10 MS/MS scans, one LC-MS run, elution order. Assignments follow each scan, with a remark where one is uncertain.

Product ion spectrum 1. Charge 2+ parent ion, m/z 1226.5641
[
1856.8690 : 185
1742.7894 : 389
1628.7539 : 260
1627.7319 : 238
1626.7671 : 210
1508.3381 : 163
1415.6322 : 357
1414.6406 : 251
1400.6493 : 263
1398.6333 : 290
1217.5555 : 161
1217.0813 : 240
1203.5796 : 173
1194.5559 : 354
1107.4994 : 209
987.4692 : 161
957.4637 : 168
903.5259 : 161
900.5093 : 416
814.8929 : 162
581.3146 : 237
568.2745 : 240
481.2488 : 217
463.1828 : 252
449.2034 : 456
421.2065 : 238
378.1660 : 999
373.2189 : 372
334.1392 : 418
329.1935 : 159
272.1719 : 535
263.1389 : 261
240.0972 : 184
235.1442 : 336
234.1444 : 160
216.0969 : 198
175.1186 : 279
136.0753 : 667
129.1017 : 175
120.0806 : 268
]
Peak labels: y(1)+ 175.12 | y(2)+ 272.17 | y(3)+ 373.22 | y(5)+ 581.31 | y(12)+ 1415.63 | y(15)+ 1628.75 | y(17)+ 1856.87 | b(2)+ 263.14 | b(3)+ 378.17 | b(4)+ 449.20 | a(2)+ 235.14 | a(4)+ 421.21 | precursor-H2O++ 1217.56 | int. DAF 334.14 | F immonium 120.08 | Y immonium 136.08
Best candidate: YVDAFIDGGVGYTHFNN[Deamidated]AHTPR (90%); else YVDAFIDGGVGYTHFN[Deamidated]NAHTPR (5%)
Elemental formula: C111H154N30O34

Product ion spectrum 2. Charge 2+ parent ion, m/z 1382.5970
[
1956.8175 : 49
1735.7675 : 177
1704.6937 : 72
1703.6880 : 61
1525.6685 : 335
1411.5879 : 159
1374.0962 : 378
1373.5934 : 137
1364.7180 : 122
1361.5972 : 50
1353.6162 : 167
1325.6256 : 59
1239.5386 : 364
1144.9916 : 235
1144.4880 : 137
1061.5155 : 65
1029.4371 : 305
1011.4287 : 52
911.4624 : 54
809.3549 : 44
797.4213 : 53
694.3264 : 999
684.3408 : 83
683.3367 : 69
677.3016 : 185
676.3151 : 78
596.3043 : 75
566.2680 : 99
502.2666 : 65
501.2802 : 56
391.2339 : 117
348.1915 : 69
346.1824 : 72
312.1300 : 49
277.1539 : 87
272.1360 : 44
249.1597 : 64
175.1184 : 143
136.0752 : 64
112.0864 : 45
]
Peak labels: y(1)+ 175.12 | y(3)+ 346.18 | y(5)+ 566.27 | y(6)+ 694.33 | y(7)+ 809.35 | y(9)+ 1029.44 | y(11)+ 1239.54 | y(13)+ 1411.59 | y(15)+ 1703.69 | y(20)++ 1144.49 | b(2)+ 277.15 | b(3)+ 348.19 | b(9)+ 1061.52 | b(11)+ 1353.62 | b(13)+ 1525.67 | b(15)+ 1735.77 | y(2)-NH3+ 272.14 | y(6)-NH3+ 677.30 | y(9)-H2O+ 1011.43 | y(17)-NH3+ 1956.82 | a(2)+ 249.16 | a(11)+ 1325.63 | precursor-H2O++ 1373.59 | precursor-NH3++ 1374.10 | R-NH3 immonium 112.09 | Y immonium 136.08 | y(20)++ iso1 1144.99 | y(15)+ iso1 1704.69
Best candidate: IYAEAGWNRYEGDLD[Dehydrated]GYDQGYGNR (90%)
Elemental formula: C122H166N34O41

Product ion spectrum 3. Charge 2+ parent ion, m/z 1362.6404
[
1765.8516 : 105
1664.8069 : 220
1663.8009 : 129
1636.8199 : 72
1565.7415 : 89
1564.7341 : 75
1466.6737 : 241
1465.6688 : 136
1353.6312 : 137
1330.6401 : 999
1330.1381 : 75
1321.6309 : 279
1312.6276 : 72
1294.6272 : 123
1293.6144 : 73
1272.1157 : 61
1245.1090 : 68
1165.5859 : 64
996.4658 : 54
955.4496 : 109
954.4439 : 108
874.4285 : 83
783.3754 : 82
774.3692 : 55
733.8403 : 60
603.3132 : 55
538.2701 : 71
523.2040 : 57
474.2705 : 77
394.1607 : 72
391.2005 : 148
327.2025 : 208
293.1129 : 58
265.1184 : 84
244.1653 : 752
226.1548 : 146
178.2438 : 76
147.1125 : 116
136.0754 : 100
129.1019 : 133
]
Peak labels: y(1)+ 147.11 | y(2)+ 244.17 | y(3)+ 391.20 | y(4)+ 538.27 | b(8)+ 955.45 | b(10)+ 1165.59 | b(11)+ 1294.63 | b(13)+ 1466.67 | b(13)++ 733.84 | b(14)+ 1565.74 | b(14)++ 783.38 | b(15)+ 1664.81 | b(16)+ 1765.85 | y(1)-H2O+ 129.10 | y(2)-H2O+ 226.15 | y(3)-CH4SO+ 327.20 | y(4)-CH4SO+ 474.27 | y(5)-CH4SO+ 603.31 | y(8)-CH4SO+ 996.47 | b(14)-H2O++ 774.37 | b(16)-H2O++ 874.43 | a(15)+ 1636.82 | precursor-CH4SO++ 1330.64 | precursor-H2O++ 1353.63 | int. TY 265.12 | int. YE 293.11 | int. TYE 394.16 | int. TYEE 523.20 | Y immonium 136.08
Best candidate: [Carbamyl]-EQC[Carbamidomethyl]GPALRPIEGDVVTYEEFM[Oxidation]PK (30%)

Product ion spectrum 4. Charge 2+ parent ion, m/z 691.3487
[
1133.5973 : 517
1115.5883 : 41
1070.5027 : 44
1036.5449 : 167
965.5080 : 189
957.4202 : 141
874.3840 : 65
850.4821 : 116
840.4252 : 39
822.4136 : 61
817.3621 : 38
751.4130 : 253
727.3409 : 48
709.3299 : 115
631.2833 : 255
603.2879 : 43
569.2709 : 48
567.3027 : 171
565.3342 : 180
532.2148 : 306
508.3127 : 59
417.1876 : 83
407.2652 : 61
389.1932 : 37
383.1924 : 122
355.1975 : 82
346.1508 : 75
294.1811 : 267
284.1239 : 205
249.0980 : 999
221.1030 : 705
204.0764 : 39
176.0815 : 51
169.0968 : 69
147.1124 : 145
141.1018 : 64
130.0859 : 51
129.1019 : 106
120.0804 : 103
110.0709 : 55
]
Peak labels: y(1)+ 147.11 | y(2)+ 294.18 | y(3)+ 407.27 | y(4)+ 508.31 | y(5)+ 565.33 | y(6)+ 751.41 | y(7)+ 850.48 | y(8)+ 965.51 | y(9)+ 1036.54 | y(10)+ 1133.60 | y(10)++ 567.30 | b(2)+ 249.10 | b(3)+ 346.15 | b(4)+ 417.19 | b(5)+ 532.21 | b(6)+ 631.28 | b(7)+ 817.36 | b(8)+ 874.38 | y(1)-H2O+ 129.10 | y(1)-NH3+ 130.09 | y(10)-H2O+ 1115.59 | b(9)-H2O+ 957.42 | b(10)-H2O+ 1070.50 | a(2)+ 221.10 | a(4)+ 389.19 | a(6)+ 603.29 | int. PA-CO 141.10 | int. PA 169.10 | int. PAD 284.12 | int. PADV 383.19 | int. PADVW 569.27 | H immonium 110.07 | F immonium 120.08
Best candidate: [Glu->pyro-Glu]-EHPADVWGTIFK (75%)

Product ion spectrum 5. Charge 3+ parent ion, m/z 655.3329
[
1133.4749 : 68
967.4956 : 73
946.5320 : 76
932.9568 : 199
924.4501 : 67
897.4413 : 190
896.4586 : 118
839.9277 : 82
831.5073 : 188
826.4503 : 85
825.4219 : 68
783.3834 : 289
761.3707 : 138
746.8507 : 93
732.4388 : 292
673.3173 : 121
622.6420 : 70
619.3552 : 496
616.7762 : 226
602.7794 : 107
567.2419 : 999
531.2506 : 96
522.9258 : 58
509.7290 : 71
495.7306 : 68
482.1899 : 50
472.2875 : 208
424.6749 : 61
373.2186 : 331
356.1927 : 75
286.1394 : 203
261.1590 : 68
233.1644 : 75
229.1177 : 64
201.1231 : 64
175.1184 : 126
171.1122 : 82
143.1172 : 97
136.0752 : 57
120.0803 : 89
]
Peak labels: y(1)+ 175.12 | y(3)+ 373.22 | y(4)+ 472.29 | y(5)+ 619.36 | y(6)+ 732.44 | y(7)+ 831.51 | y(8)+ 946.53 | y(13)++ 783.38 | y(14)++ 839.93 | y(15)++ 897.44 | y(16)++ 932.96 | b(2)+ 171.11 | b(3)+ 286.14 | b(10)+ 1133.47 | y(3)-NH3+ 356.19 | y(16)-NH3++ 924.45 | a(2)+ 143.12 | int. DI-CO 201.12 | int. DI 229.12 | int. LF-CO 233.16 | int. LF 261.16 | F immonium 120.08
Best candidate: VADIPLQNEDVLFVPTR plus a potassium ion in place of a proton (+37.956 Da), site not determined (90%)

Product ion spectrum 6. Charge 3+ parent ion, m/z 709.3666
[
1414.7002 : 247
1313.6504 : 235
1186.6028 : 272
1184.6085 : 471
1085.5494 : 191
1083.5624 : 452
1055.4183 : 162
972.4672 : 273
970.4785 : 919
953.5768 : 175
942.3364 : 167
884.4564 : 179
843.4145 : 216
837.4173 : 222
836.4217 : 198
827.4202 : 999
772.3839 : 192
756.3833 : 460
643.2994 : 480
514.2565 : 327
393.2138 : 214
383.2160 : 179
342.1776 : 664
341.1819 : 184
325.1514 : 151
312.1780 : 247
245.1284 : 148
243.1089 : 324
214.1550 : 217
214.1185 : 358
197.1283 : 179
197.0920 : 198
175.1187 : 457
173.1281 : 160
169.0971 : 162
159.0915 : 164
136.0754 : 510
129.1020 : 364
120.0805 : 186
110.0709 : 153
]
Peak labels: y(1)+ 175.12 | y(2)+ 312.18 | y(3)+ 383.22 | y(4)+ 514.26 | y(5)+ 643.30 | y(6)+ 756.38 | y(7)+ 827.42 | y(8)+ 970.48 | y(9)+ 1083.56 | y(10)+ 1184.61 | y(11)+ 1313.65 | y(12)+ 1414.70 | y(15)++ 836.42 | b(2)+ 214.12 | b(3)+ 342.18 | y(16)-NH3++ 884.46 | b(2)-NH3+ 197.09 | b(3)-NH3+ 325.15 | int. NQ 243.11 | H immonium 110.07
Best candidate: VNQIGSLTETLE[Methyl]AIEMAHR (90%)
Elemental formula: C90H152N26O31S

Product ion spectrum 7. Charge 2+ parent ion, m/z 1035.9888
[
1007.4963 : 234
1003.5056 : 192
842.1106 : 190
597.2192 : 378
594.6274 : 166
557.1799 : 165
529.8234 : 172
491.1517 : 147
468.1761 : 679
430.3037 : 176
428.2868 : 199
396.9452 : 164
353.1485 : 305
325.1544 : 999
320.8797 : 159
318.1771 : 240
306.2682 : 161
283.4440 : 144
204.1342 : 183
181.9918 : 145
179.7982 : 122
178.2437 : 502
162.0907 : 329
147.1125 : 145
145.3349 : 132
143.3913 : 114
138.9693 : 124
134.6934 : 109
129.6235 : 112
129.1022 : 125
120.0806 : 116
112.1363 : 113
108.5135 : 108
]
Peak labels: y(1)+ 147.11 | y(2)+ 204.13 | y(3)+ 318.18 | b(2)+ 353.15 | b(3)+ 468.18 | b(4)+ 597.22 | y(1)-H2O+ 129.10 | a(1)+ 162.09 | a(2)+ 325.15 | F immonium 120.08
Best candidate: [Delta:H(2)C(2)]-YYDEAGNLINGQFIENGK (40%)

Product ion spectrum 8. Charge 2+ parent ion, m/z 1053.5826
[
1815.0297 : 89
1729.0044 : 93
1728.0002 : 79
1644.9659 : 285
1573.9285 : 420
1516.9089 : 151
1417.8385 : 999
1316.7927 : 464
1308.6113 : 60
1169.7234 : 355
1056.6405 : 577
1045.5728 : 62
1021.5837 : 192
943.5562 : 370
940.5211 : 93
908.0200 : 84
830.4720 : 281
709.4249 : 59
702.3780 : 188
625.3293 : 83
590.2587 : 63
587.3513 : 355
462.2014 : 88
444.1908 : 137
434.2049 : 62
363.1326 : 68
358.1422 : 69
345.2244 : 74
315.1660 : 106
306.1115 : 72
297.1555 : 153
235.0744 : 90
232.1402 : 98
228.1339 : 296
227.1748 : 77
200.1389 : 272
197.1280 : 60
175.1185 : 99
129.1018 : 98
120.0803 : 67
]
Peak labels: y(1)+ 175.12 | y(2)+ 232.14 | y(3)+ 345.22 | y(5)+ 587.35 | y(6)+ 702.38 | y(7)+ 830.47 | y(8)+ 943.56 | y(9)+ 1056.64 | y(10)+ 1169.72 | y(11)+ 1316.79 | y(12)+ 1417.84 | y(12)++ 709.42 | y(13)+ 1516.91 | y(14)+ 1573.93 | y(15)+ 1644.97 | b(2)+ 228.13 | b(3)+ 315.17 | b(4)+ 462.20 | b(6)+ 590.26 | y(16)-CH4SO+ 1728.00 | y(17)-CH4SO+ 1815.03 | b(3)-H2O+ 297.16 | b(4)-H2O+ 444.19 | b(7)-CH4SO+ 625.33 | a(2)+ 200.14 | a(4)+ 434.20 | precursor-CH4SO++ 1021.58 | int. II 227.17 | int. SM[Oxidation] 235.07 | int. SM[Oxidation]A 306.11 | int. SM[Oxidation]AG 363.13 | F immonium 120.08 | y(16)-CH4SO+ iso1 1729.00
Best candidate: NLSM[Oxidation]AGVTFIIIKDE[Methyl]VLGR (85%)
Elemental formula: C94H160N24O28S

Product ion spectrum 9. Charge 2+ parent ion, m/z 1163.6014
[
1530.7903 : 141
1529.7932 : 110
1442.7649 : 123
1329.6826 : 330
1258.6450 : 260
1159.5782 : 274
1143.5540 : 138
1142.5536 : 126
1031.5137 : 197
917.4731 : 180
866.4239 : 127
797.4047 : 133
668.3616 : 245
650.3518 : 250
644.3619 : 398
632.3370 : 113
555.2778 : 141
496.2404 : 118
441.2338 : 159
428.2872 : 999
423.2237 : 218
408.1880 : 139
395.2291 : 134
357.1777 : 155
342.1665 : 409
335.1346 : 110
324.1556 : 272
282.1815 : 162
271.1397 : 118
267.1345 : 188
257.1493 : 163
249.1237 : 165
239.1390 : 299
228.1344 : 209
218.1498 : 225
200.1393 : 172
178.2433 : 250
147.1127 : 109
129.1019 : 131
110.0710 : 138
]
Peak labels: y(1)+ 147.11 | y(2)+ 218.15 | y(4)+ 428.29 | y(6)+ 644.36 | y(8)+ 917.47 | y(9)+ 1031.51 | y(10)+ 1159.58 | y(11)+ 1258.65 | y(12)+ 1329.68 | y(13)+ 1442.76 | y(14)+ 1529.79 | b(3)+ 342.17 | b(4)+ 441.23 | b(5)+ 555.28 | b(6)+ 668.36 | b(7)+ 797.40 | y(1)-H2O+ 129.10 | y(2)-H2O+ 200.14 | y(10)-NH3+ 1142.55 | b(2)-H2O+ 267.13 | b(3)-H2O+ 324.16 | b(4)-H2O+ 423.22 | b(6)-H2O+ 650.35 | b(8)-H2O+ 866.42 | a(2)+ 257.15 | int. NL 228.13 | int. GVN 271.14 | int. PLA 282.18 | int. NLE 357.18 | y(10)-NH3+ iso1 1143.55 | y(14)+ iso1 1530.79
Best candidate: [Acetyl]-EIGVNLESLAVQNC[Carbamidomethyl]ISEPLAK (80%)

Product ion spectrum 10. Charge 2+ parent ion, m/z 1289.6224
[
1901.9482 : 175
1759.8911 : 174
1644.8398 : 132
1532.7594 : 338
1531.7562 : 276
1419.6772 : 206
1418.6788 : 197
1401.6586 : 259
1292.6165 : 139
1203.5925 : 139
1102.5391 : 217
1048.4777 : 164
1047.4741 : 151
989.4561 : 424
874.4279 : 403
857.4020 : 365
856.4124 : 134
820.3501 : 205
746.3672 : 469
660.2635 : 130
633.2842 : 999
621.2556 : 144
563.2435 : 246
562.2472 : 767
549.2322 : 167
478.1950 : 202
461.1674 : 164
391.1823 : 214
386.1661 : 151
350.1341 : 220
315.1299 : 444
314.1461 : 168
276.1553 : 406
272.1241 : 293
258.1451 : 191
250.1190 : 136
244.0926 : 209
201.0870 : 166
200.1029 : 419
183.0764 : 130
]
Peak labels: y(2)+ 276.16 | y(3)+ 391.18 | y(5)+ 562.25 | y(6)+ 633.28 | y(7)+ 746.37 | y(8)+ 874.43 | y(9)+ 989.46 | y(10)+ 1102.54 | y(11)+ 1203.59 | y(13)+ 1418.68 | y(14)+ 1531.76 | y(15)+ 1644.84 | b(2)+ 200.10 | b(3)+ 315.13 | b(4)+ 478.20 | b(5)+ 549.23 | b(8)+ 820.35 | b(10)+ 1047.47 | y(2)-H2O+ 258.15 | y(8)-H2O+ 856.41 | y(8)-NH3+ 857.40 | y(13)-NH3+ 1401.66 | b(2)-NH3+ 183.08 | b(4)-NH3+ 461.17 | b(6)-H2O+ 660.26 | int. AE 201.09 | int. QN[Deamidated] 244.09 | int. AEA 272.12 | int. N[Deamidated]YA 350.13 | int. EAAN 386.17 | b(10)+ iso1 1048.48 | y(13)+ iso1 1419.68 | y(14)+ iso1 1532.76
Best candidate: AQN[Deamidated]YAEAANLLQSTLDQLAGNDEK (80%); else AQ[Deamidated]NYAEAANLLQSTLDQLAGNDEK (15%)

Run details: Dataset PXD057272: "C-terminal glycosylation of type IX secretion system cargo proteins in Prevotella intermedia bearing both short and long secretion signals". Sample: Prevotella intermedia ATCC 25611 = DSM 20706. Sample conditions: strain: ATCC 25611; medium: brain-heart infusion and tryptic soy broth with hemin, vitamin K and cysteine; time: 24 h growth. enzyme=trypsin. Instrument for these spectra: Orbitrap Fusion Lumos.